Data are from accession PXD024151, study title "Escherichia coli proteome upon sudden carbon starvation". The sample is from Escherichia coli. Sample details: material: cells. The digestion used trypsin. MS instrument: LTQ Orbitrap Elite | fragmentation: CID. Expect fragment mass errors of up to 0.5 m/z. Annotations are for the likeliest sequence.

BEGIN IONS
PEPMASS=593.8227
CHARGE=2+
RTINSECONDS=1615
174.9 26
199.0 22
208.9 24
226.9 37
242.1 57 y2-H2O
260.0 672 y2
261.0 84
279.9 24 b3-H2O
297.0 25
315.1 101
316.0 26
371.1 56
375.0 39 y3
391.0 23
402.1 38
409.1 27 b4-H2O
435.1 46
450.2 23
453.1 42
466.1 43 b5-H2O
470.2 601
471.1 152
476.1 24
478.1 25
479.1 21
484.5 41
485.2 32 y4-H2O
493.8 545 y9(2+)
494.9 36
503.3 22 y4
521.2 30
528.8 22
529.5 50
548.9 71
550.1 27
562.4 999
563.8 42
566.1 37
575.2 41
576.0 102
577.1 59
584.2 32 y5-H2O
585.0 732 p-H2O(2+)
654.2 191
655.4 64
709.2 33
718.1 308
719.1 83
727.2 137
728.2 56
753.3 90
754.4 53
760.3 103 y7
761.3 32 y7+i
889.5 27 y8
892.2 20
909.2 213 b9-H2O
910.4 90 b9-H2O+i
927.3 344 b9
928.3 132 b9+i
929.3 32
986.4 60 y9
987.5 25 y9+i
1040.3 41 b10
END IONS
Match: EAPEGTVKDIK
Conf.: near certain, 99%
Runners-up: none found
Modifications: none | Elemental formula: C51H87N13O19 | Calculated mass: 1185.6241 Da | Precursor error: +5.7 ppm | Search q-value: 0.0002 | Observed mass: 1185.631 Da | Residues whose order the peaks leave open: E1-A2, G5-V7